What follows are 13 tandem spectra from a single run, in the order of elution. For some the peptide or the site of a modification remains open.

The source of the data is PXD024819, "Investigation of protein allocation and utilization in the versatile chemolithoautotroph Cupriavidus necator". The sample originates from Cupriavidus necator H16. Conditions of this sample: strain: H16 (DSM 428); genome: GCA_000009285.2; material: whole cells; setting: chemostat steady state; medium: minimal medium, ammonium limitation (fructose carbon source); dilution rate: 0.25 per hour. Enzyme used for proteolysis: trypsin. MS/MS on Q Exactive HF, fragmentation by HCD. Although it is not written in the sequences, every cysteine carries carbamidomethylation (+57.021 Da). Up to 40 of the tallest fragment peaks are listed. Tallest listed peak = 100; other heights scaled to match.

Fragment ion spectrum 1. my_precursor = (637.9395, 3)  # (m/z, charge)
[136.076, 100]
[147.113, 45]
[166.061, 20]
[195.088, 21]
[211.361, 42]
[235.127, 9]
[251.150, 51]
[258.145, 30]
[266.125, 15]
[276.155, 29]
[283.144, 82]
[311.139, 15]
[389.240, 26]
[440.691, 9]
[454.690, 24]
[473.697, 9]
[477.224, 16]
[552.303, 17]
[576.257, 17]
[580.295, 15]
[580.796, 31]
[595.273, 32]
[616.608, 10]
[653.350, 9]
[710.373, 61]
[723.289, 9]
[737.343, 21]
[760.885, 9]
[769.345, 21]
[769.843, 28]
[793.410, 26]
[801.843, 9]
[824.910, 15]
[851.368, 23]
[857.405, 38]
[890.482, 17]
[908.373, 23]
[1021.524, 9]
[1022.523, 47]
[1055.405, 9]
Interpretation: FYGHAM(+15.99)QGM(+31.99)MGTYLEK
Probability: 45%
Also possible: FYGHAM(+15.99)QGMM(+31.99)GTYLEK, 40%
Species: Cupriavidus necator
Peaks accounted for, taking the likeliest candidate:
m/z 136.076: Imm-Y
m/z 147.113: y1
m/z 195.088: GH internal
m/z 258.145: y2-H2O
m/z 266.125: GHA internal
m/z 276.155: y2
m/z 283.144: a2
m/z 311.139: b2
m/z 389.240: y3
m/z 454.690: b8++
m/z 552.303: y4
m/z 576.257: b5
m/z 616.608: parent-CH4SO+++
m/z 653.350: y5
m/z 710.373: y6
m/z 723.289: b6
m/z 908.373: b8

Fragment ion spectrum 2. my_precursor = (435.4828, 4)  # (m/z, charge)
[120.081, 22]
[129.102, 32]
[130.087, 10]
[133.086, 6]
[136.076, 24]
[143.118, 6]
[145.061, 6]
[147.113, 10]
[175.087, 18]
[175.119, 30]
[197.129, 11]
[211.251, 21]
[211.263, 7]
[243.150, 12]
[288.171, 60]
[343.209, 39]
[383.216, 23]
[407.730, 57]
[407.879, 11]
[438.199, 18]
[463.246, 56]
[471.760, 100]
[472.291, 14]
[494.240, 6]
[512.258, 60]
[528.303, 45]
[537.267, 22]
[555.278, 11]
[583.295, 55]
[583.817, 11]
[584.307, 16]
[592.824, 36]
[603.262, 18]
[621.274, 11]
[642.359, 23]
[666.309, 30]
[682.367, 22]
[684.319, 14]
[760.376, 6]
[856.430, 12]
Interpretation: (+26.02)-EGDKVEIQEGRPLSR
Probability: 80%
Peaks accounted for:
m/z 175.119: y1
m/z 343.209: y6++
m/z 407.730: y7++
m/z 438.199: b4-H2O
m/z 463.246: y8-NH3++
m/z 471.760: y8++
m/z 472.291: y4
m/z 528.303: y9++
m/z 537.267: b5-H2O
m/z 555.278: b5
m/z 583.817: y10-H2O++
m/z 584.307: y10-NH3++
m/z 592.824: y10++
m/z 642.359: y11++
m/z 666.309: b6-H2O
m/z 684.319: b6

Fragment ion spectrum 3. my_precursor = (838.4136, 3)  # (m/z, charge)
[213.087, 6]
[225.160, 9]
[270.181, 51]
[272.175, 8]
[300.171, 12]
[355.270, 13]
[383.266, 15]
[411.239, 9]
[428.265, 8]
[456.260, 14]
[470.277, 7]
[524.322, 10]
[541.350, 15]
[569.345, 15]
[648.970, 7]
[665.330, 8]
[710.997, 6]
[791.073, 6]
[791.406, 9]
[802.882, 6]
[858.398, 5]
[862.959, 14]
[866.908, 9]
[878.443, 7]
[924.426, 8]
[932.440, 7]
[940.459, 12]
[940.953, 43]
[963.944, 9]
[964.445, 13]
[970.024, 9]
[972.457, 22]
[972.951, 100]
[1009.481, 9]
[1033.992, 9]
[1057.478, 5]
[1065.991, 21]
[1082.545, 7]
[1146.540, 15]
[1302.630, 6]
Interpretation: LGVLWPN(+0.98)QSSQGVHMNVSGGGM(+15.99)LK
Probability: 90%
Modified residues: deamidation on N7 and oxidation on M22
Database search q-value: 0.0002
Species: Cupriavidus necator
Peaks accounted for:
m/z 213.087: PN(+0.98) internal
m/z 270.181: b3
m/z 272.175: LW-CO internal
m/z 300.171: LW internal
m/z 355.270: a4
m/z 383.266: b4
m/z 456.260: GVLW internal
m/z 541.350: a5
m/z 569.345: b5
m/z 665.330: y7
m/z 802.882: y16++
m/z 858.398: y17-NH3++
m/z 866.908: y17++
m/z 878.443: y9
m/z 924.426: y18++
m/z 940.953: y19-CH4SO++
m/z 963.944: y19-H2O++
m/z 964.445: y19-NH3++
m/z 972.951: y19++
m/z 1009.481: y10
m/z 1033.992: y20-CH4SO++
m/z 1057.478: y20-NH3++
m/z 1065.991: y20++
m/z 1082.545: y11-CH4SO
m/z 1146.540: y11
m/z 1302.630: y13

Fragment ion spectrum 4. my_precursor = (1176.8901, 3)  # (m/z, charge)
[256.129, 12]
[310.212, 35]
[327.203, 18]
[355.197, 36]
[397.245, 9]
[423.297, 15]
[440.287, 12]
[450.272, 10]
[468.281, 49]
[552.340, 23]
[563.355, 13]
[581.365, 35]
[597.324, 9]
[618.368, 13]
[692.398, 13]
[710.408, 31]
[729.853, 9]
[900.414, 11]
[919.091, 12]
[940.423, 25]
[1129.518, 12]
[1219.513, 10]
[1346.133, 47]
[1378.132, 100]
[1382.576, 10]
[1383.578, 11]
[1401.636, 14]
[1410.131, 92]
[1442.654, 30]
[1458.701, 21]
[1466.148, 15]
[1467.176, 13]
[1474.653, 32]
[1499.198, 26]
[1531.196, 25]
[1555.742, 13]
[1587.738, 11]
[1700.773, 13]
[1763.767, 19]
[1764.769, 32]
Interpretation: ASPVLLEPMM(+31.99)AVEVETPEDYTGTVM(+15.99)GDLSSRR
Probability: 20%
Also possible: ASPVLLEPM(+31.99)MAVEVETPEDYTGTVM(+15.99)GDLSSRR, 15%
Peaks accounted for, taking the likeliest candidate:
m/z 256.129: b3
m/z 310.212: PVL internal
m/z 327.203: a4
m/z 355.197: b4
m/z 397.245: SPVL internal
m/z 423.297: PVLL internal
m/z 440.287: a5
m/z 450.272: b5-H2O
m/z 468.281: b5
m/z 552.340: PVLLE internal
m/z 563.355: b6-H2O
m/z 581.365: b6
m/z 618.368: y5
m/z 692.398: b7-H2O
m/z 710.408: b7
m/z 729.853: y13++
m/z 900.414: y16++
m/z 1129.518: y20++
m/z 1378.132: y25-CH4SO++
m/z 1410.131: y25++
m/z 1442.654: y26-CH4SO++
m/z 1458.701: y13
m/z 1466.148: y26-NH3++
m/z 1474.653: y26++
m/z 1499.198: y27-CH4SO++
m/z 1531.196: y27++
m/z 1555.742: y28-CH4SO++
m/z 1587.738: y28++

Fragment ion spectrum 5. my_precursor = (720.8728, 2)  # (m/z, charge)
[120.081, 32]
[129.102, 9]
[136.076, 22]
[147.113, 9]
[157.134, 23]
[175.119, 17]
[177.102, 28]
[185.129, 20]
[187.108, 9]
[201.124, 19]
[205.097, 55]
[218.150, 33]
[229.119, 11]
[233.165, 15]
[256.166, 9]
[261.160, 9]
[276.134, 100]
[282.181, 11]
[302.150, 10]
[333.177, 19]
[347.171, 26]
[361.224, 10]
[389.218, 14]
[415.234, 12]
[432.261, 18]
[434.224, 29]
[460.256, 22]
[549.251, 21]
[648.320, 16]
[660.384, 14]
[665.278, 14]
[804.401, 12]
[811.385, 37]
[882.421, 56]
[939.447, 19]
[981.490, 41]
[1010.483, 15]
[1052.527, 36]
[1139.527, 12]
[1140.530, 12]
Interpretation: GFALAVAYVDTN(+0.98)AK
Probability: 99%
Modified residues: deamidation on N12
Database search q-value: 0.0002
Species: Cupriavidus necator
Peaks accounted for:
m/z 120.081: Imm-F
m/z 129.102: y1-H2O
m/z 136.076: Imm-Y
m/z 147.113: y1
m/z 157.134: AL-CO internal
m/z 177.102: a2
m/z 185.129: AL internal
m/z 201.124: y2-NH3
m/z 205.097: b2
m/z 218.150: y2
m/z 256.166: ALA internal
m/z 276.134: b3
m/z 333.177: y3
m/z 361.224: a4
m/z 389.218: b4
m/z 432.261: a5
m/z 434.224: y4
m/z 460.256: b5
m/z 549.251: y5
m/z 648.320: y6
m/z 811.385: y7
m/z 882.421: y8
m/z 981.490: y9
m/z 1052.527: y10

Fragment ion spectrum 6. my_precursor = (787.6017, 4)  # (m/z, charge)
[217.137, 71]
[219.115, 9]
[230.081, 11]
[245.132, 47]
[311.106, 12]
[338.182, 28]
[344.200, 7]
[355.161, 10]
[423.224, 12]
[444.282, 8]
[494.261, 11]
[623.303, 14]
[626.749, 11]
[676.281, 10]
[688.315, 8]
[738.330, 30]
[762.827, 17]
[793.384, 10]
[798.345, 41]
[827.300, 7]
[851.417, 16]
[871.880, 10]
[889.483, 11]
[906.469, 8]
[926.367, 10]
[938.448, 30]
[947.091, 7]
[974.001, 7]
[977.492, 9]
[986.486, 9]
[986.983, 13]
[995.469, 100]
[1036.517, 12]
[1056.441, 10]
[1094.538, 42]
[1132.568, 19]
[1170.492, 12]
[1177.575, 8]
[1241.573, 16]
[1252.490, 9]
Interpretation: MLVDGECDHLPEQAFYM(+15.99)VGSIDEAFEK isolated at M+1
Probability: 99%
Modified residues: oxidation on M17
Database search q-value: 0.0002
Species: Cupriavidus necator
Peaks accounted for:
m/z 217.137: a2
m/z 219.115: AF internal
m/z 245.132: b2
m/z 311.106: YM(+15.99) internal
m/z 344.200: b3
m/z 355.161: PEQ internal
m/z 423.224: y3
m/z 494.261: y4
m/z 623.303: y5
m/z 738.330: y6
m/z 762.827: b13++
m/z 798.345: b14++
m/z 851.417: y7
m/z 871.880: b15++
m/z 938.448: y8
m/z 995.469: y9
m/z 1094.538: y10
m/z 1170.492: b10
m/z 1177.575: y11-CH4SO
m/z 1241.573: y11

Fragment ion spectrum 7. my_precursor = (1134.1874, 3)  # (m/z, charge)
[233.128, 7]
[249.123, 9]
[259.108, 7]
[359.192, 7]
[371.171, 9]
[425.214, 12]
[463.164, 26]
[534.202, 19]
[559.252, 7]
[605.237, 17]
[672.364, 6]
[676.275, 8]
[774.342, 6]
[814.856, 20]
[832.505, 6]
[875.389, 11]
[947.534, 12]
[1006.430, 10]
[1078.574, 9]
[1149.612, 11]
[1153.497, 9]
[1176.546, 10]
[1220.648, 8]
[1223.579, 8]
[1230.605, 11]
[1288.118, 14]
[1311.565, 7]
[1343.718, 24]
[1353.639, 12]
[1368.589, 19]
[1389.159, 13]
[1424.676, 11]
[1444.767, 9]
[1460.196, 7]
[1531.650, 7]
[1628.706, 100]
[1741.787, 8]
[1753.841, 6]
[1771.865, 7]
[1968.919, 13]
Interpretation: EFGM(+15.99)AAAMN(+0.98)GIALHGGLIPYGGTFMTFSDYSR isolated at M+1
Probability: 90%
Modified residues: oxidation on M4 and deamidation on N9
Species: Cupriavidus necator
Peaks accounted for:
m/z 249.123: a2
m/z 259.108: b2-H2O
m/z 425.214: y3
m/z 463.164: b4-H2O
m/z 534.202: b5-H2O
m/z 559.252: b6-CH4SO
m/z 605.237: b6-H2O
m/z 676.275: b7-H2O
m/z 774.342: y6
m/z 814.856: y14++
m/z 875.389: y7
m/z 1006.430: y8
m/z 1153.497: y9
m/z 1230.605: y23++
m/z 1288.118: y24++
m/z 1311.565: y11
m/z 1353.639: y25++
m/z 1368.589: y12
m/z 1389.159: y26++
m/z 1424.676: y27++
m/z 1460.196: y28++
m/z 1531.650: y13
m/z 1628.706: y14
m/z 1741.787: y15
m/z 1753.841: b18-H2O
m/z 1771.865: b18
m/z 1968.919: y18

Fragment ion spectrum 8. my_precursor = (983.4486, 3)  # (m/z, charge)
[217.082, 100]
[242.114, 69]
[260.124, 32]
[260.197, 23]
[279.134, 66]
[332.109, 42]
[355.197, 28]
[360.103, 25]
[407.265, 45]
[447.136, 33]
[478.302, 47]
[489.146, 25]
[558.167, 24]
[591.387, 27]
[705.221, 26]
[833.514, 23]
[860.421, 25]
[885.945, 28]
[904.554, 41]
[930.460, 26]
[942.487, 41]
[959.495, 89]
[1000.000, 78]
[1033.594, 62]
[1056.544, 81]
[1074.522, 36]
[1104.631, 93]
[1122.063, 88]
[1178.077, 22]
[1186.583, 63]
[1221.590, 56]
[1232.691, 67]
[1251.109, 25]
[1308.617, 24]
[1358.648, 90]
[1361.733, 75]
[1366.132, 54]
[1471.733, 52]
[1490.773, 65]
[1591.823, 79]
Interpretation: SEDDEEMLDLAEVLHFDVRPAEQPY isolated at M+1
Probability: 99%
Modified residues: none
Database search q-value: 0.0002
Species: Cupriavidus necator
Peaks accounted for:
m/z 217.082: b2
m/z 279.134: y2
m/z 332.109: b3
m/z 360.103: EDD internal
m/z 447.136: b4
m/z 489.146: EDDE internal
m/z 558.167: b5-H2O
m/z 705.221: b6
m/z 860.421: y7
m/z 885.945: y15++
m/z 942.487: y16++
m/z 959.495: y8
m/z 1000.000: y17++
m/z 1056.544: y18++
m/z 1074.522: y9
m/z 1122.063: y19++
m/z 1178.077: y20-NH3++
m/z 1186.583: y20++
m/z 1221.590: y10
m/z 1251.109: y21++
m/z 1308.617: y22++
m/z 1358.648: y11
m/z 1366.132: y23++
m/z 1471.733: y12

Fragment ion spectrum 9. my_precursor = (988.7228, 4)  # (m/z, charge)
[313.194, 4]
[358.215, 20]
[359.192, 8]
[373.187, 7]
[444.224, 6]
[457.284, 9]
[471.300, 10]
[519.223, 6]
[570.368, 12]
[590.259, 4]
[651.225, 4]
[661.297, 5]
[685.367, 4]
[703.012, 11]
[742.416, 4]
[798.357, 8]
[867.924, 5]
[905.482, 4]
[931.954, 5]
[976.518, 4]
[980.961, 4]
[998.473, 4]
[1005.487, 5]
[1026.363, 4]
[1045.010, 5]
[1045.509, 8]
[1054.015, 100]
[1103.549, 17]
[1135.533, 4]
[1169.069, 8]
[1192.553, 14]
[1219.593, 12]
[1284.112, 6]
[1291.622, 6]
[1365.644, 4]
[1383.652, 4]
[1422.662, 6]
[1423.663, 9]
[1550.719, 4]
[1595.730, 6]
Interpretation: ILMLVGDYAEDYETMVPFQALQMVGHTVHAACPDK isolated at M+2
Probability: 99%
Modified residues: only the fixed ones
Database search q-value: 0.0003
Species: Cupriavidus necator
Peaks accounted for:
m/z 358.215: b3
m/z 359.192: y3
m/z 373.187: PFQ internal
m/z 444.224: PFQA internal
m/z 457.284: LMLV internal
m/z 471.300: b4
m/z 519.223: y4
m/z 570.368: b5
m/z 590.259: y5
m/z 661.297: y6
m/z 685.367: PFQALQ internal
m/z 703.012: y19+++
m/z 742.416: b7
m/z 798.357: y7
m/z 867.924: y16++
m/z 905.482: b8
m/z 931.954: y17++
m/z 976.518: b9
m/z 998.473: y9
m/z 1005.487: y18++
m/z 1045.010: y19-H2O++
m/z 1045.509: y19-NH3++
m/z 1054.015: y19++
m/z 1103.549: y20++
m/z 1135.533: y10
m/z 1169.069: y21++
m/z 1192.553: y11
m/z 1219.593: y22++
m/z 1284.112: y23++
m/z 1291.622: y12
m/z 1365.644: y24++
m/z 1383.652: b12
m/z 1422.662: y13
m/z 1423.663: y13 isotope
m/z 1550.719: y14
m/z 1595.730: b14-H2O

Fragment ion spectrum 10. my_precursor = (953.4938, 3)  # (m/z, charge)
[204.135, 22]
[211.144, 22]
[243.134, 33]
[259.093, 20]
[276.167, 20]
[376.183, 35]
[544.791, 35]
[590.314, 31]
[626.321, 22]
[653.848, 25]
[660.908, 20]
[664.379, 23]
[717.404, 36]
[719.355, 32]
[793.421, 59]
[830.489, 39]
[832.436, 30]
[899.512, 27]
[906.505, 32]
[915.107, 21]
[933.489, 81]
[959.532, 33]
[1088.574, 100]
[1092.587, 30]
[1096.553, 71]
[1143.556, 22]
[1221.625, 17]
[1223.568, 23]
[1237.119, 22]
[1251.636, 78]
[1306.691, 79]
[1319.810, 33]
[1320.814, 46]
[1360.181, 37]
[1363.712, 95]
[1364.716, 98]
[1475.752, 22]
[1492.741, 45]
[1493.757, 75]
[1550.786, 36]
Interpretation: HPGQALLLEEYLEGPLYTLETLGDGK isolated at M+2
Probability: 99%
Modified residues: none
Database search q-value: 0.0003
Species: Cupriavidus necator
Peaks accounted for:
m/z 204.135: y2
m/z 211.144: PL internal
m/z 243.134: LE internal
m/z 259.093: EE internal
m/z 376.183: y4
m/z 544.791: b10++
m/z 590.314: y6
m/z 626.321: b11++
m/z 653.848: y12++
m/z 717.404: b7
m/z 719.355: y7
m/z 830.489: b8
m/z 832.436: y8
m/z 933.489: y9
m/z 959.532: b9
m/z 1088.574: b10
m/z 1096.553: y10
m/z 1251.636: b11
m/z 1306.691: y12
m/z 1363.712: y13
m/z 1364.716: b12
m/z 1475.752: b13-H2O
m/z 1492.741: y14
m/z 1493.757: b13
m/z 1550.786: b14

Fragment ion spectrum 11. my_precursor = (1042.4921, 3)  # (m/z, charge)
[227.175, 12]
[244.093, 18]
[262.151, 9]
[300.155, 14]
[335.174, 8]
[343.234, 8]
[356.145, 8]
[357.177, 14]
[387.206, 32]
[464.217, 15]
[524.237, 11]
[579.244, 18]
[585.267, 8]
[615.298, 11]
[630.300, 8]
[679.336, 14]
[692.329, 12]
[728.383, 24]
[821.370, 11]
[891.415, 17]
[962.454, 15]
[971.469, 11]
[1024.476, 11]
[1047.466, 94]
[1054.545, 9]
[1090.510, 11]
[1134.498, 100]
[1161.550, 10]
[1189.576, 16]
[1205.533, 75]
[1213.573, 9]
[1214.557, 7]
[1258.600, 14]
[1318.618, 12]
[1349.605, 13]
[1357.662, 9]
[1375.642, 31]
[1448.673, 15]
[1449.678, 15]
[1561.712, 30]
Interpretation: ILCPMINEAFCVLGEGLASPEEIDEGMK isolated at M+3
Probability: 99%
Modified residues: only the fixed ones
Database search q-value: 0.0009
Species: Cupriavidus necator
Peaks accounted for:
m/z 227.175: b2
m/z 244.093: NE internal
m/z 300.155: LGE internal
m/z 335.174: y3
m/z 356.145: PEE internal
m/z 357.177: INE internal
m/z 387.206: b3
m/z 464.217: y4
m/z 524.237: y9++
m/z 579.244: y5
m/z 585.267: PMINE internal
m/z 615.298: b5
m/z 692.329: y6
m/z 728.383: b6
m/z 821.370: y7
m/z 971.469: b8
m/z 1047.466: y9
m/z 1134.498: y10
m/z 1189.576: b10
m/z 1205.533: y11
m/z 1318.618: y12
m/z 1349.605: b11
m/z 1375.642: y13
m/z 1448.673: b12
m/z 1449.678: b12 isotope
m/z 1561.712: y15

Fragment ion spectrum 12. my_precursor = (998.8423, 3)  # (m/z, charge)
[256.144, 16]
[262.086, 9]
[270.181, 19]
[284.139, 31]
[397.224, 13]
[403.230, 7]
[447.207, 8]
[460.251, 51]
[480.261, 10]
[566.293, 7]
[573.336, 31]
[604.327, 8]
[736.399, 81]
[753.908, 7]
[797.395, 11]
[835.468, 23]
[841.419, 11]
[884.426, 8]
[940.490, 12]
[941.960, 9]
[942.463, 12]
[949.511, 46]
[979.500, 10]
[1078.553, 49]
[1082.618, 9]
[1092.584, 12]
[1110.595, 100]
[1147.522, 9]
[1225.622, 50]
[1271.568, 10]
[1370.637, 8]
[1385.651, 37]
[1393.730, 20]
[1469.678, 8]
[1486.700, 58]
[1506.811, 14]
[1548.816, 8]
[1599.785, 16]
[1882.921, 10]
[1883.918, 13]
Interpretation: AVVFQN(+0.98)HSLLPWLTCFENVYLGVER isolated at M+2
Probability: 70%
Also possible: AVVFQ(+0.98)NHSLLPWLTCFENVYLGVER isolated at M+2, 20%
Species: Cupriavidus necator
Peaks accounted for, taking the likeliest candidate:
m/z 256.144: PW-CO internal
m/z 262.086: TC internal
m/z 270.181: b3
m/z 284.139: PW internal
m/z 397.224: LPW internal
m/z 403.230: y3
m/z 460.251: y4
m/z 573.336: y5
m/z 604.327: b11++
m/z 736.399: y6
m/z 753.908: b13++
m/z 797.395: b7
m/z 835.468: y7
m/z 884.426: b8
m/z 941.960: y15++
m/z 942.463: y15++ isotope
m/z 949.511: y8
m/z 979.500: b9-H2O
m/z 1078.553: y9
m/z 1092.584: b10-H2O
m/z 1110.595: b10
m/z 1225.622: y10
m/z 1385.651: y11
m/z 1393.730: b12
m/z 1469.678: y12-NH3
m/z 1486.700: y12
m/z 1506.811: b13
m/z 1599.785: y13
m/z 1882.921: y15
m/z 1883.918: y15 isotope

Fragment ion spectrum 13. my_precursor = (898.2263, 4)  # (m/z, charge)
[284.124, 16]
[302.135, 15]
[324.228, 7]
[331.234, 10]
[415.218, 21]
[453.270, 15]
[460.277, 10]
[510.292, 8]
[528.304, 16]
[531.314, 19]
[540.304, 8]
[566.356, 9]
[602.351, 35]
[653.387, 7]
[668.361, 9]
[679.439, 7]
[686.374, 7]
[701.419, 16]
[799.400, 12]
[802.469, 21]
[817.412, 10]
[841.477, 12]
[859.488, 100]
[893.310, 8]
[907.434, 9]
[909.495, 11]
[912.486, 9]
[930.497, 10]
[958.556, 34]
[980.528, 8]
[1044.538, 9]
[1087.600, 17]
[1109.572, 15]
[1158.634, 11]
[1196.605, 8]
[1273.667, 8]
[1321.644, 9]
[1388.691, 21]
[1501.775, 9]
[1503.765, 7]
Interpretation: ATELLGTMLGGYNISPLIELLDDAEVGTVAAEALK isolated at M+2
Probability: 99%
Modified residues: none
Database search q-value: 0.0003
Species: Cupriavidus necator
Peaks accounted for:
m/z 284.124: b3-H2O
m/z 302.135: b3
m/z 324.228: PLI internal
m/z 331.234: y3
m/z 415.218: b4
m/z 453.270: PLIE internal
m/z 460.277: y4
m/z 510.292: b5-H2O
m/z 528.304: b5
m/z 531.314: y5
m/z 566.356: PLIEL internal
m/z 602.351: y6
m/z 668.361: b7-H2O
m/z 679.439: PLIELL internal
m/z 686.374: b7
m/z 701.419: y7
m/z 799.400: b8-H2O
m/z 802.469: y8
m/z 817.412: b8
m/z 841.477: y9-H2O
m/z 859.488: y9
m/z 912.486: b9-H2O
m/z 930.497: b9
m/z 958.556: y10
m/z 1044.538: b11
m/z 1087.600: y11
m/z 1158.634: y12
m/z 1273.667: y13
m/z 1321.644: b13
m/z 1388.691: y14
m/z 1501.775: y15